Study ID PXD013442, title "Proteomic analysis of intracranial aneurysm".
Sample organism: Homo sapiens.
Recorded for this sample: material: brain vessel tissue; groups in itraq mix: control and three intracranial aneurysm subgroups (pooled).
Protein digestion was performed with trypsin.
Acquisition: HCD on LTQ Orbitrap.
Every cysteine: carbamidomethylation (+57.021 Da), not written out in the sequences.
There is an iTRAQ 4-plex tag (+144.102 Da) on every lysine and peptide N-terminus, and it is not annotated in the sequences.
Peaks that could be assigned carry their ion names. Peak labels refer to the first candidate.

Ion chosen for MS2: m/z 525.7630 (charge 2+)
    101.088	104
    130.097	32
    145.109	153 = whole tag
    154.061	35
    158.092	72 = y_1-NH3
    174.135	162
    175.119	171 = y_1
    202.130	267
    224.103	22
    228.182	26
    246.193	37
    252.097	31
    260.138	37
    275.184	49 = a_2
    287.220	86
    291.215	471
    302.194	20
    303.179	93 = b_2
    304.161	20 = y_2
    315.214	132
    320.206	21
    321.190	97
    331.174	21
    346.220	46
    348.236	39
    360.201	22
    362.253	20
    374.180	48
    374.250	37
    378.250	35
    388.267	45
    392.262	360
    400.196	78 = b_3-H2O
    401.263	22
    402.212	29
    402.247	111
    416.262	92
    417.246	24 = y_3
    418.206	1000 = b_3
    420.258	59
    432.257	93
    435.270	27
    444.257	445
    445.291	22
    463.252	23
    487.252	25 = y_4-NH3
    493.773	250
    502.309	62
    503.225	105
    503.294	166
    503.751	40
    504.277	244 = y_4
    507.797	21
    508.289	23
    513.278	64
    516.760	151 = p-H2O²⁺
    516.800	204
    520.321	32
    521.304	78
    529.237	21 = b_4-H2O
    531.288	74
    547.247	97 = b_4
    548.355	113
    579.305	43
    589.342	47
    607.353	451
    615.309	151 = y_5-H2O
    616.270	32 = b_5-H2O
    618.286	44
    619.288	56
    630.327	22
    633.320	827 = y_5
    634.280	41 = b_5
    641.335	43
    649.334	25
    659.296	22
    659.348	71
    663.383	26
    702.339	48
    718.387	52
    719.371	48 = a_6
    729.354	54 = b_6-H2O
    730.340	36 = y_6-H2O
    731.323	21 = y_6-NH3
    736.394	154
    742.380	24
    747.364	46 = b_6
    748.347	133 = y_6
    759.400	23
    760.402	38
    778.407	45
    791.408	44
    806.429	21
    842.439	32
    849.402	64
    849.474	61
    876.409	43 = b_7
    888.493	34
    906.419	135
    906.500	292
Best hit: ASDESLER
Match confidence: fair, 70%
Observed mass: 1049.511 Da